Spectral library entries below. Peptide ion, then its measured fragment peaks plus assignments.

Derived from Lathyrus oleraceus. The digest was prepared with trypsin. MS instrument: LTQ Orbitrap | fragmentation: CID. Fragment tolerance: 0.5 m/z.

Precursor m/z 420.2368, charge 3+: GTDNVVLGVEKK
129.1=2
131.0=1
159.1=5 b2
175.1=1
256.1=2
275.2=6 y2
280.7=2 y5^2
287.2=1
290.2=2
304.2=2
337.2=4 y6^2
369.5=2
382.7=7
383.4=1
386.7=4 y7^2
387.6=2
390.3=1
393.5=2
395.2=1
397.9=2
398.9=1
399.7=6
401.1=7
402.1=4
403.2=2
404.5=5
405.4=2
406.1=1
407.9=3
408.6=7
410.4=8
411.3=5
412.5=2
413.6=7
414.3=31 precursor-H2O^3
469.2=6 b5-H2O
470.3=1 b5-H2O isotope
483.1=2
483.9=2
492.5=2
493.3=4
494.0=1
503.5=1
511.5=2
513.7=1
515.6=2
529.4=1
535.5=5
536.5=4
542.2=2
542.8=1
550.9=100 y10^2
551.9=1
554.9=1
557.0=1
560.3=7 y5
563.8=1
568.3=8 b6-H2O
569.2=2 b6-H2O isotope
571.8=2
573.5=5
673.4=5 y6
681.4=2
738.3=3
ID confidence: secure

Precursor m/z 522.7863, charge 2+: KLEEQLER
175.1=10 y1
197.2=3
224.1=2
225.2=2 b2-NH3
242.2=3 b2
304.1=3 y2
326.3=2
353.3=3 b3-H2O
354.2=2
361.2=9
371.2=3 b3
417.2=5 y3
445.8=2
458.7=3 y7^2
464.4=2
465.7=3
466.4=2
474.4=2
482.3=2 b4-H2O
483.3=2
487.8=2
490.4=2
492.5=2
493.4=2
496.1=2
500.3=5 b4
501.2=3
502.1=4
503.1=2
504.2=3
505.2=8
505.9=8
510.6=4
514.1=100 precursor-H2O^2
514.8=27
528.3=2
545.3=10 y4
546.4=2 y4 isotope
593.0=4
617.7=3
627.4=2
628.5=2
637.2=5
656.3=4 y5-H2O
657.3=2
674.3=18 y5
675.5=7 y5 isotope
684.2=12
685.4=4
741.4=3 b6
785.4=4 y6-H2O
803.4=42 y6
804.5=12 y6 isotope
830.2=2
842.4=2
853.4=2 b7-NH3
869.7=7
870.5=16 b7
871.4=7 b7 isotope
873.5=3
888.5=3
916.5=46 y7
917.5=14 y7 isotope
926.4=2
ID confidence: secure

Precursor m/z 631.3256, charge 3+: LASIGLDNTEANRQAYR
254.1=2
339.3=2
367.2=4 b4-H2O
385.2=1
423.1=2
424.1=2
458.5=3
459.3=2
516.1=2
524.1=3
537.4=2
541.1=2
552.3=2
555.2=3
558.5=16
564.2=65 y15-H2O^3
570.2=10 y15^3
573.6=4
578.5=2
588.3=3
597.2=3
609.5=2
610.2=2
611.2=6
611.9=5 y10^2
612.5=3
613.3=2
614.2=3
615.1=2
616.3=2
618.6=5
619.5=9
620.3=3
621.2=2
622.1=4
623.1=3
669.5=16 y11^2 or b13-H2O^2
670.5=2
693.3=5 y5
694.0=2
716.6=2
726.1=16 y12^2
743.2=2
744.5=2
745.7=3
754.6=100 y13^2
755.4=9
759.1=5
803.8=2
811.2=19 y14^2
812.3=8
813.1=3
820.1=2
845.6=2
854.7=85 y15^2
855.5=11
858.6=2
859.6=1
867.8=4
868.6=2
876.5=3
881.0=2
890.2=8 y16^2
1101.5=1
ID confidence: secure

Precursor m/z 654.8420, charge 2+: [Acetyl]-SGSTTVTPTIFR
322.2=7 y2
357.2=3 b4-H2O
442.3=2
458.1=9 b5-H2O
460.2=2
476.0=3
509.4=2
524.4=3
557.2=34 b6-H2O
561.8=2
575.2=24 b6
576.2=3 b6 isotope
581.2=2
583.5=2
596.0=4
601.8=59
614.6=2
622.7=3
624.0=2
627.7=10
628.4=4
632.2=3
633.4=29 y5
635.1=3
636.9=100
638.2=4
639.5=3
640.4=5
641.9=6
644.0=3
645.9=59 precursor-H2O^2
676.3=16 b7
686.5=2
717.9=2
728.5=4
729.5=2
731.1=2
733.4=2
734.4=78 y6
735.5=3 y6 isotope
738.5=3
744.2=2
753.6=2
758.4=2
761.9=2
765.0=2
767.1=5
774.5=2
778.0=2
785.5=2
811.4=2
815.3=2
833.5=14 y7
859.1=7
864.3=2
867.7=2
874.4=3 b9
892.7=2
902.2=11
916.4=3 y8-H2O
934.4=6 y8
935.5=2 y8 isotope
969.4=3 b10-H2O
987.3=4
ID confidence: secure

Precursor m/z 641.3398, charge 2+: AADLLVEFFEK
258.2=9 b3 or y2-H2O
276.1=5 y2
326.2=2
342.4=1
343.2=6 a4
371.1=10 b4
395.0=2
413.2=3
423.2=21 y3
424.2=2 y3 isotope
438.2=4
439.3=3
452.2=2
456.2=7
466.2=6 b5-H2O
484.2=45 b5
485.4=4 b5 isotope
538.3=1
552.3=2 y4-H2O
555.3=2
565.3=3 b6-H2O
570.3=41 y4
571.3=5 y4 isotope
581.4=1
583.3=41 b6
584.4=4 b6 isotope
597.0=1
611.0=2
622.4=1
623.4=3
632.3=6 precursor-H2O^2
633.0=1
681.4=6 y5-H2O
684.4=2
694.3=2 b7-H2O
699.3=58 y5
700.4=9 y5 isotope
712.3=30 b7
713.4=4 b7 isotope
762.4=1
780.4=4 y6-H2O
798.3=100 y6
799.5=17 y6 isotope
841.4=3 b8-H2O
859.3=18 b8
860.4=3 b8 isotope
893.4=2 y7-H2O
911.5=37 y7
912.4=7 y7 isotope
988.4=1 b9-H2O
1006.4=15 b9
1007.4=3
1024.5=5 y8
1117.4=1
1135.4=19 b10
1136.5=5 b10 isotope
1139.5=8 y9
1140.5=2 y9 isotope
ID confidence: secure